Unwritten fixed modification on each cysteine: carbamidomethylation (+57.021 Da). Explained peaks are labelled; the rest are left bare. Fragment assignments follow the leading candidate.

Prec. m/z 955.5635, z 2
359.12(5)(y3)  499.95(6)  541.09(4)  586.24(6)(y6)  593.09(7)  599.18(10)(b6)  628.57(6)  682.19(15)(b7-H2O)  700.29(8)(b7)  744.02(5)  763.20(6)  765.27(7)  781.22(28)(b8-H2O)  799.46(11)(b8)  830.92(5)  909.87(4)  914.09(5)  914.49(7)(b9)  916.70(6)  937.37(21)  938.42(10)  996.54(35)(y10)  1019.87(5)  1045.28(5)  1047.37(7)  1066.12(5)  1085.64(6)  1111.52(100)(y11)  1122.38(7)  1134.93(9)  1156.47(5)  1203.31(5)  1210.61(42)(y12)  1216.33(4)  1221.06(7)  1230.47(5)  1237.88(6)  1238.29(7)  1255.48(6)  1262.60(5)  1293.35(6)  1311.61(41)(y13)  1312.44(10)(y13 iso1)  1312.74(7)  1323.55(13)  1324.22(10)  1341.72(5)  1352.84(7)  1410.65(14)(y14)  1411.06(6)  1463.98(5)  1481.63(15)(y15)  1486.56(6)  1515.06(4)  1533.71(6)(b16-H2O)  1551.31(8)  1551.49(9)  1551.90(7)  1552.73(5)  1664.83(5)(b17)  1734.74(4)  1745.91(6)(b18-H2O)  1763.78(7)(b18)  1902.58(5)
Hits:
1) DVTIAVTVDPSILGGLIVK [high]
Modified residues: none
Elemental formula: C87H152N20O27
Calculated mass: 1909.1136 Da
Explained intensity: 56%
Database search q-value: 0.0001
Observed mass: 1909.112 Da
Order not fixed by the main ion series: D1-I4, P10-L13, G14-L16

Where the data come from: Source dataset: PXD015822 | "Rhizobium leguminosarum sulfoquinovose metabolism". Sample species: Rhizobium cf. leguminosarum. The study examines how Rhizobium leguminosarum metabolises sulfoquinovose by comparing whole-cell proteomes of cultures grown with and without sulfoquinovose. Five biological replicates per growth condition were analysed by label-free quantification. Sample conditions: material: whole cell lysate; treatment: sulfoquinovose. For digestion, trypsin was used. Instrument = LTQ Orbitrap Elite; fragmentation = CID. Fragments were measured at unit resolution, so match them within 0.5 m/z.